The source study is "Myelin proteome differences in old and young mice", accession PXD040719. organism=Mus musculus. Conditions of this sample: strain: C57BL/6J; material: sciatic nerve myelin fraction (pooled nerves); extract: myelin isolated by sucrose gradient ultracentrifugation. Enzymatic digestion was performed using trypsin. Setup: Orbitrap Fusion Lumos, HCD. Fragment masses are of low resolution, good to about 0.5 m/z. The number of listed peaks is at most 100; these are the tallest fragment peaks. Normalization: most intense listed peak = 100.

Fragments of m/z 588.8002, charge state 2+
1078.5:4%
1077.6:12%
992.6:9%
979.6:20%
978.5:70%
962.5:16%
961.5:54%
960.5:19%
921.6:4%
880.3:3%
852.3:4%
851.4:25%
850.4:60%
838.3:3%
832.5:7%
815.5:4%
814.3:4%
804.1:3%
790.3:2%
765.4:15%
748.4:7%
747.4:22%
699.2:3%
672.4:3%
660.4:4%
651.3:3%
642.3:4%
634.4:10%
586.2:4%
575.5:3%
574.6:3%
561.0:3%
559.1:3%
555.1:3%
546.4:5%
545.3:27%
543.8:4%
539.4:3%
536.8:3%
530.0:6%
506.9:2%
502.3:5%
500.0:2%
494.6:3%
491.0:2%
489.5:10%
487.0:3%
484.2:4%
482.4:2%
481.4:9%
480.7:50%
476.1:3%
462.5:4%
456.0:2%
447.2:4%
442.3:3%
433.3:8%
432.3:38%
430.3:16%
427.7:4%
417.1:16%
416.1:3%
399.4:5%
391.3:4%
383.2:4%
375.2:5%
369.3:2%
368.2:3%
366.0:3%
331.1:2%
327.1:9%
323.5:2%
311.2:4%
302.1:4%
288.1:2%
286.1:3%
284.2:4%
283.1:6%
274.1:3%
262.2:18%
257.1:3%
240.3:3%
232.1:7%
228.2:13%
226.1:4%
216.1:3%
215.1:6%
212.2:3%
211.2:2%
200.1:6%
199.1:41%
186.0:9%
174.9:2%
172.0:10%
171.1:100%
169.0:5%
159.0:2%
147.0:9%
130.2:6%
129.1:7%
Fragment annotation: 147.0: y1 +K, 262.2: y2 +D, 375.2: y3 +L, 432.3: y4 +G, 545.3: y5 +L, 660.4: y6 +D, 747.4: y7 +S, 850.4: y8 +C, 978.5: y9 +Q, 1077.6: y10 +V, 199.1: b2 +VV, 327.1: b3 +Q, 430.3: b4 +C, 832.5: y8-H2O, 960.5: y9-H2O, 480.7: y9-H2O²⁺, 171.1: a2, 433.3: y4+i, 546.4: y5+i, 748.4: y7+i, 851.4: y8+i, 979.6: y9+i, 1078.5: y10+i
First choice: VVQCSDLGLDK (very strong)
Chemical formula: C49H85N13O18S
Precursor error: +0.2 ppm
Backbone bonds with an ion: 10 of 10
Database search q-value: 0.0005
Protein: Decorin (Dcn, P28654)
Position in protein: 59-69
Organism: Mus musculus
Precursor neutral mass: 1175.586 Da